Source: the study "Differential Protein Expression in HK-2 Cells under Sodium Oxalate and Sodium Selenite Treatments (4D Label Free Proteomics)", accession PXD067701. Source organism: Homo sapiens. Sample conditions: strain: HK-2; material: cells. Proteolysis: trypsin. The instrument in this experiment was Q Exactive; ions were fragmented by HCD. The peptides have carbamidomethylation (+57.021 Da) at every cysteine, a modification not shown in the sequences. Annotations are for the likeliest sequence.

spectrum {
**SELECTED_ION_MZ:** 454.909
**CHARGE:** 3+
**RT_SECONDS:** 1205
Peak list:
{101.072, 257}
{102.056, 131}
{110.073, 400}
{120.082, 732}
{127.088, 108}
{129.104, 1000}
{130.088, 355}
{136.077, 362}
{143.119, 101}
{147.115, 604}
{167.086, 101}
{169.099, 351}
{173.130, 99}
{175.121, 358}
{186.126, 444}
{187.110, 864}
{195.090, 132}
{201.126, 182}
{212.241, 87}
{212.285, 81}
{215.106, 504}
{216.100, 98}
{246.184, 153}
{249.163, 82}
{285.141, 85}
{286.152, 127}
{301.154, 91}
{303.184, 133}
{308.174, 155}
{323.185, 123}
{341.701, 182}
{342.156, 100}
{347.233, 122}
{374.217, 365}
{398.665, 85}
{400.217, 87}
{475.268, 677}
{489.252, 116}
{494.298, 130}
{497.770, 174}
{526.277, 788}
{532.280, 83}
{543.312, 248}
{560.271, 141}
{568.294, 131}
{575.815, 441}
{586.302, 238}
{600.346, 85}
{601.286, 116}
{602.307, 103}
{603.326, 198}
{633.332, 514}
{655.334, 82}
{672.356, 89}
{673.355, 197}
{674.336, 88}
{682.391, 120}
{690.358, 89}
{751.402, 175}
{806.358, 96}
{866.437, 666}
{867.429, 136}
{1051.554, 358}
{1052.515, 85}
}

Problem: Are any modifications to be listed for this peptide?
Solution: None.

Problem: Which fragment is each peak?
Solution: 175.121 = y1 +R | 303.184 = y2 +Q | 374.217 = y3 +A | 475.268 = y4 +T | 603.326 = y5 +Q | 690.358 = y6 +S | 308.174 = b3 +IGH | 602.307 = b5 +FF | 673.355 = b6 +A | 286.152 = y2-NH3 | 586.302 = y5-NH3 | 672.356 = y6-H2O | 655.334 = b6-H2O | 143.119 = a2 | 301.154 = internal QTA | 342.156 = internal GHF | 101.072 = Imm-Q | 110.073 = Imm-H | 120.082 = Imm-F

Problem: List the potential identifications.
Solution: IGHFFASQTAQR
Confidence in the match: secure